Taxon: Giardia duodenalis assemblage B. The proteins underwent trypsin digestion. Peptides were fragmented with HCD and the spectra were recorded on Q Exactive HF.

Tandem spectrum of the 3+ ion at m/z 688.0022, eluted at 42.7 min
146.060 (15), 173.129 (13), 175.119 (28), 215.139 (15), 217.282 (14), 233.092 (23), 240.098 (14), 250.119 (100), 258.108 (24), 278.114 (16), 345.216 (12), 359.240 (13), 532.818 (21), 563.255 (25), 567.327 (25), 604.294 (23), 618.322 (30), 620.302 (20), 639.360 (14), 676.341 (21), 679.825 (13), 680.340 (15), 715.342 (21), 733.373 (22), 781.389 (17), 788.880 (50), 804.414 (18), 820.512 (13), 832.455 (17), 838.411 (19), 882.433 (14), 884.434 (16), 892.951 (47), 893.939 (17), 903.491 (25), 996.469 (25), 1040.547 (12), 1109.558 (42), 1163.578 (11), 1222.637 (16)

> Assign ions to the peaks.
{"175.119": "y1", "359.240": "y3", "618.322": "y6", "781.389": "y7", "882.433": "y8", "996.469": "y9", "1109.558": "y10", "1222.637": "y11", "892.951": "y16++", "278.114": "b2", "884.434": "y16-NH3++", "250.119": "a2", "563.255": "internal PDVNH", "676.341": "internal PDVNHI"}

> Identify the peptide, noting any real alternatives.
NYPDVNHIINTYGSDALR
Conf.: 0.99
Next best: n/a

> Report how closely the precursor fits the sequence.
The m/z should be 688.0045 in theory, so the error is -3.3 ppm.

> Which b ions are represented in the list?
b2.